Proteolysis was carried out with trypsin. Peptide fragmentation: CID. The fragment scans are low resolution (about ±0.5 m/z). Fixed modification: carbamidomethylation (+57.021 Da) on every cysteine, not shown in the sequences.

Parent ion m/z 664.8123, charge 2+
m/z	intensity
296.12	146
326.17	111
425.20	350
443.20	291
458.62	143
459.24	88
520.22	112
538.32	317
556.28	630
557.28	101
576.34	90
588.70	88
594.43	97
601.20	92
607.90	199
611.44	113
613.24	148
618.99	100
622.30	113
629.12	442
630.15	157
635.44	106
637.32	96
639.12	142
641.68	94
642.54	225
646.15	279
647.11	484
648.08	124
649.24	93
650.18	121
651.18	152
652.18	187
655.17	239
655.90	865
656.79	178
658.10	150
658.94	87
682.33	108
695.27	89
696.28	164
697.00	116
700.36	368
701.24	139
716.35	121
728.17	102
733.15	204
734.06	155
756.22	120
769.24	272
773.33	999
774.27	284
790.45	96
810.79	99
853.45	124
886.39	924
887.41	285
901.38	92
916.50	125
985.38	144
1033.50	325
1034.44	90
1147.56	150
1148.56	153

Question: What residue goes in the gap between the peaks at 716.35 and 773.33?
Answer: The difference is 56.98, which corresponds to glycine (G), residue mass 57.02.

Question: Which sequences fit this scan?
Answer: ELTVIGSWM[+15.9949]NY [0.99]

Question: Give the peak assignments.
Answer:
* 296.12 = y2
* 629.12 = y4
* 716.35 = y5
* 773.33 = y6
* 886.39 = y7
* 985.38 = y8
* 556.28 = b5
* 613.24 = b6
* 700.36 = b7
* 1033.50 = b9
* 1147.56 = b10
* 756.22 = y6-NH3
* 326.17 = b3-H2O
* 538.32 = b5-H2O
* 682.33 = b7-H2O
* 425.20 = b4-H2O or y3-H2O
* 443.20 = b4 or y3
* 655.90 = precursor-H2O++
* 557.28 = b5 M+1
* 630.15 = y4 M+1
* 701.24 = b7 M+1
* 774.27 = y6 M+1
* 887.41 = y7 M+1
* 1034.44 = b9 M+1

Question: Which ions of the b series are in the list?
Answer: b5, b6, b7, b9 and b10.

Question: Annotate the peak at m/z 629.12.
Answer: m/z 629.12 is due to y4, that is, the last 4 residues (WMNY), charge 1+.